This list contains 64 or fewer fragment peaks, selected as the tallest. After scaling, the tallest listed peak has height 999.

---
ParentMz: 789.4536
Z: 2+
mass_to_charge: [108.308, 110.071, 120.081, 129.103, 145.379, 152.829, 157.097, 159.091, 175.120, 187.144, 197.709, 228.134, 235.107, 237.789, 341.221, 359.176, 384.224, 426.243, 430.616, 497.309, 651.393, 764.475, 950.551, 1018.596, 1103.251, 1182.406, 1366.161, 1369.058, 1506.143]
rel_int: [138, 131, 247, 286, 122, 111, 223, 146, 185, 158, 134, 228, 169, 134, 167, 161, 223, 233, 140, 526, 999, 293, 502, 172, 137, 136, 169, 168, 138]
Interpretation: (+43.01)-LLNLMWLPKPPGR (prob. 90%)
Molecular formula: C74H120N20O16S
Theoretical neutral mass: 1576.8912 Da
Precursor error: +0.9 ppm
Intensity explained: 63%
Bonds covered: 8 of 12
Residues the ladder does not order: L2-N3, P8-K9, P10-G12
Matched peaks:
a1: 129.103
b1: 157.097
Imm-W: 159.091
y1: 175.120
internal-LN: 228.134
internal-LNL: 341.221
internal-NLM: 359.176
b3: 384.224
y4: 426.243
b4: 497.309
y6: 651.393
y7: 764.475
y8: 950.551

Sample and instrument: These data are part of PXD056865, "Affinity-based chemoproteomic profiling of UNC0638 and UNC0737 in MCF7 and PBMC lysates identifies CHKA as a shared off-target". The sample is from Homo sapiens. Sample conditions: strain: MCF7; material: whole cell lysate; extract: affinity pull-down on immobilised UNC0965 (biotinylated UNC0638). The peptides result from digestion with trypsin. Tandem mass spectra were obtained on Q Exactive. The peak lists were processed by MaxQuant, which moves fragments of known charge to their 1+ m/z.